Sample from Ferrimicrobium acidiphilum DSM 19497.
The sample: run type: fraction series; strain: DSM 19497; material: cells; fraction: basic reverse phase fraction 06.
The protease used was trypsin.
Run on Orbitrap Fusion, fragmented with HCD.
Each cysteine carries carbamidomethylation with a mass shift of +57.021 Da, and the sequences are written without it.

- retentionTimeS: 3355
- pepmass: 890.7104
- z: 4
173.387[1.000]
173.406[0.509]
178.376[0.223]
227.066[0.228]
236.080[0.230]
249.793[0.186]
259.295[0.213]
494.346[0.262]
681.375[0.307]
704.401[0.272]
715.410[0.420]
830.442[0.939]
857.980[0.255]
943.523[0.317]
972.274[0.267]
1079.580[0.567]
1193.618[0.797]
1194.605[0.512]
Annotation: b6 704.401, y7 715.410, y8 830.442, b16-H2O²⁺ 857.980, y9 943.523, b9 1079.580, y11 1193.618
Proposed peptide: HLPGIWFLDPALVTTAMSESSISYLDGEAGILR (0.60)
Precursor neutral mass: 3558.812 Da